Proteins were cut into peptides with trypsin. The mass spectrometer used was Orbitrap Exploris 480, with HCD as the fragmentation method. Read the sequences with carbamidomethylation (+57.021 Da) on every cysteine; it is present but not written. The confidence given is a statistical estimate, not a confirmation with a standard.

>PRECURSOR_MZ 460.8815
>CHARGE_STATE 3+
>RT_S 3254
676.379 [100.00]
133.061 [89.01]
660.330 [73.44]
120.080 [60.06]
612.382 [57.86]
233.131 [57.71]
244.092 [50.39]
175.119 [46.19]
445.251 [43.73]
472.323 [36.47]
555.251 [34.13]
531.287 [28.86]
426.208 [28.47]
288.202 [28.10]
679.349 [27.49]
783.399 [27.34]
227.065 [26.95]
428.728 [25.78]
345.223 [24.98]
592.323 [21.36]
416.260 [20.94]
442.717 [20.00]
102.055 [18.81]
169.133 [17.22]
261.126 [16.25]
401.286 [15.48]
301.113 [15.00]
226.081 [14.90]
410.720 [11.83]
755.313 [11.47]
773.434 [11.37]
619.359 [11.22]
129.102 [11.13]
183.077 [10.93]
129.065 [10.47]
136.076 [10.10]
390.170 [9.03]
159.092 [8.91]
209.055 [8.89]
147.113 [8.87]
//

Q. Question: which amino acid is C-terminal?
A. That is arginine (R).

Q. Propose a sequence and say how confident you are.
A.
1. RGPDEM[+15.9949]SFGNVR (very high)

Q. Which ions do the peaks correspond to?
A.
Imm-E: 102.055
Imm-F: 120.080
y1: 175.119
b4: 426.208
y4: 445.251
b5: 555.251
y5: 592.323
y6: 679.349
Apparently also in the isolation window: DQGM[+15.9949]AILR/2 at m/z 460.23, with b2 244.092, y2 288.202, b3 301.113, y3 401.286, y4 472.323, y5 619.359, y6 676.379